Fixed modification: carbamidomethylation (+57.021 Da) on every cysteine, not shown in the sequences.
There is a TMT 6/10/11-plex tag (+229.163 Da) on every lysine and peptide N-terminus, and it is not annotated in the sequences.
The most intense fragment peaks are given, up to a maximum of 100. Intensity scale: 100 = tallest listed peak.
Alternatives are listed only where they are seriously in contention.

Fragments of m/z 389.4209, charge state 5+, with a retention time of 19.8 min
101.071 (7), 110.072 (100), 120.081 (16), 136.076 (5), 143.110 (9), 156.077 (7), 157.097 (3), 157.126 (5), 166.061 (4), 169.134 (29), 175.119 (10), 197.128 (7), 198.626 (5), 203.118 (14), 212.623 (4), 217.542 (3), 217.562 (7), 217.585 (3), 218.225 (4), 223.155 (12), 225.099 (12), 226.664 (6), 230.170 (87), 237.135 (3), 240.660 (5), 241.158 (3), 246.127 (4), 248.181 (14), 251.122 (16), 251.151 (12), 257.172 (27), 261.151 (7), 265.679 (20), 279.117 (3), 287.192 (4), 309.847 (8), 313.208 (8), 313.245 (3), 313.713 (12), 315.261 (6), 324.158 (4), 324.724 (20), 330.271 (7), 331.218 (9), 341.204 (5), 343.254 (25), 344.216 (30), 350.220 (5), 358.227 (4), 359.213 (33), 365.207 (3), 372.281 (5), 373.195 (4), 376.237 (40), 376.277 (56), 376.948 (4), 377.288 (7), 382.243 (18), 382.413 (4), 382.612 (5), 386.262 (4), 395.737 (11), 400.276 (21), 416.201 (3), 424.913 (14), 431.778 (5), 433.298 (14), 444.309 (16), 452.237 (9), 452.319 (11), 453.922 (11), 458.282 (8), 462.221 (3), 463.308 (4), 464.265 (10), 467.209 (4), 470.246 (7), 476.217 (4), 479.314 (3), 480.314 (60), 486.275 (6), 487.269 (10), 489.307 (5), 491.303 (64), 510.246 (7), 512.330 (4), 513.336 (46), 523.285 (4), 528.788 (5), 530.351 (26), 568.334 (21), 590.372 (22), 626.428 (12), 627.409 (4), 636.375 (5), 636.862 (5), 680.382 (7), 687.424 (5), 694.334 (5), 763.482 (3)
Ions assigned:
376.277  y1
513.336  y2
257.172  y2++
313.713  y3++
763.482  y4
382.243  y4++
431.778  y5++
568.334  y7++
636.862  y8++
424.913  y8+++
680.382  y9++
453.922  y9+++
486.275  y10+++
359.213  b1
487.269  b2
470.246  b2-NH3
476.217  b6-NH3++
331.218  a1
350.220  int LVH
694.334  int PSHCLV
101.071  immonium Q
110.072  immonium H
230.170  intact tag
Sequence: EQPSHCLVHLHK 99%
PTMs: only the fixed ones
Chemical formula: C80[13C]8H141N23[15N]2O22S
Calculated monoisotopic mass: 1942.0613 Da
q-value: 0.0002
Neutral mass: 1942.068 Da
Residues whose order the peaks leave open: C6-L7

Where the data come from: The specimen is from Rattus norvegicus. Protein cleavage by trypsin. Which instrument and fragmentation? Q Exactive HF and HCD.